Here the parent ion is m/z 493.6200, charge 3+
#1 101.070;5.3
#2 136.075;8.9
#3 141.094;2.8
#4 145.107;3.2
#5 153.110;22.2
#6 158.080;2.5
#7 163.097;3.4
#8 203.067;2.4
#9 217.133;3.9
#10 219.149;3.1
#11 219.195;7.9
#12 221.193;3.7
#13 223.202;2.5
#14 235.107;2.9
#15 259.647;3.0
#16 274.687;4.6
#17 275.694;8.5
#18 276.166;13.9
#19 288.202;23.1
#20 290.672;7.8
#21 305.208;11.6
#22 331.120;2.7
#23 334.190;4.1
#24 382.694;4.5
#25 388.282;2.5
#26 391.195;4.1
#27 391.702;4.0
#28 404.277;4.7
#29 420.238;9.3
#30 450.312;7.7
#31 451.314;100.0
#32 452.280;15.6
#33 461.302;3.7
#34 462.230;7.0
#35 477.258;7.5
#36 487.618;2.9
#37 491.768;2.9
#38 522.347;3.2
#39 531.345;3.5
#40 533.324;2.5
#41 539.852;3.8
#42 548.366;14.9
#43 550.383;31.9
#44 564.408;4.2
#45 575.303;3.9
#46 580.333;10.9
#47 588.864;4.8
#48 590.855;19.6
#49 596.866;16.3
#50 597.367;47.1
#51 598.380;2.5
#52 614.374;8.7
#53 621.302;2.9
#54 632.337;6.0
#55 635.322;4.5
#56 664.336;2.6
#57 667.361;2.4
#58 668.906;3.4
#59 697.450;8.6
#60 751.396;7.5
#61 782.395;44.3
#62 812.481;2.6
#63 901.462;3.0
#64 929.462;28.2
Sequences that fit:
* (itraq8)-FQSDFVK(itraq8), 0.99
Mods: an iTRAQ 8-plex tag on the N-terminus and an iTRAQ 8-plex tag on K7
Molecular formula: C55[13C]14H107N15[15N]2O18
Mass error: -0.6 ppm
Share of listed intensity explained: 45%
Bond coverage: 6 of 6
From protein: histone acetyltransferase (PHATRDRAFT_45764, B7FZQ7)
Fragment assignments:
451.31,y_1
782.40,b_4
550.38,y_2
929.46,b_5
452.28,b_1
305.21,intact tag
580.33,b_2
697.45,y_3
275.69,y_2++
101.07,immonium Q
901.46,a_5
487.62,parent-H2O+++
331.12,internal QSD
812.48,y_4
667.36,b_3
203.07,internal SD

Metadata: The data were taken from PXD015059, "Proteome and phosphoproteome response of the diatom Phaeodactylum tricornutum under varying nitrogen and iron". The specimen is from Phaeodactylum tricornutum. Experimental condition: material: cells. Digestion of the proteins employed trypsin. The measurements were made on LTQ Orbitrap Velos.